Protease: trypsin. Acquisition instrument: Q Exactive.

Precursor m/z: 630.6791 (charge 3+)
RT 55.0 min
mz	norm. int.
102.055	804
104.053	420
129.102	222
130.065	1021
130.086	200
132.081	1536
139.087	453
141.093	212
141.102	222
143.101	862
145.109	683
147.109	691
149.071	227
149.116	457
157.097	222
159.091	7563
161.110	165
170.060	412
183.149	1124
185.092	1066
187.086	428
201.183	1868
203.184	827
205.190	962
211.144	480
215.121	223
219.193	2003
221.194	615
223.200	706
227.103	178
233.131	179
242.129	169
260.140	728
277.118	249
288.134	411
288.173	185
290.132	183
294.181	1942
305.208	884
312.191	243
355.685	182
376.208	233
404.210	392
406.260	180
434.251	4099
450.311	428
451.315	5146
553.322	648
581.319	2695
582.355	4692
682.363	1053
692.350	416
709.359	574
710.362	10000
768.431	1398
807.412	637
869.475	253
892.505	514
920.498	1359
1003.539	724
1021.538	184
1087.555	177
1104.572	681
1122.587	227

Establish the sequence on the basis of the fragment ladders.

A neutral mass of 1889.015 Da follows from the precursor at m/z 630.6791 with charge 3+.

Start at 19.018 (water plus a proton) and follow the y series from the C-terminus:
y1 451.315: +432.297 = K(+304.21)
y2 582.355: +131.040 = M
y3 768.431: +186.076 = W
y4 869.475: +101.044 = T
Whole peptide (MH+) minus the last y ion: 1020.55 = a gap that this step does not resolve

In the b series, reading runs from the N-terminus and begins at a proton (1.007):
b1 434.251: +433.244 = E with the terminal +304.21
b2 581.319: +147.068 = F
b3 710.362: +129.043 = E
b4 807.412: +97.050 = P
b5 920.498: +113.086 = L/I
b6 1021.538: +101.040 = T
b7 1122.587: +101.049 = T
Beyond the last b ion, up to the whole peptide (MH+, less water): 749.43 = a gap that this step does not resolve

The spectrum is assigned to (itraq8)-EFEPLTTWMK(itraq8), calculated mass 1889.022 Da. These steps cannot tell L from I.

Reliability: secure
Peak annotations: y1 = 451.315; y2 = 582.355; y3 = 768.431; y4 = 869.475; b1 = 434.251; b2 = 581.319; b3 = 710.362; b4 = 807.412; b5 = 920.498; b6 = 1021.538; b7 = 1122.587; y3-17^2 = 376.208; b3-18 = 692.350; b6-18 = 1003.539; b7-18 = 1104.572; a1 = 406.260; a2 = 553.322; a3 = 682.363; a5 = 892.505; PL-28 internal = 183.149; PL internal = 211.144; EP internal = 227.103; TW-28 internal = 260.140; FE internal = 277.118; TW internal = 288.134; PLT-18 internal = 294.181; PLT internal = 312.191; immonium E = 102.055; immonium M = 104.053; immonium W = 159.091; cleaved tag = 305.208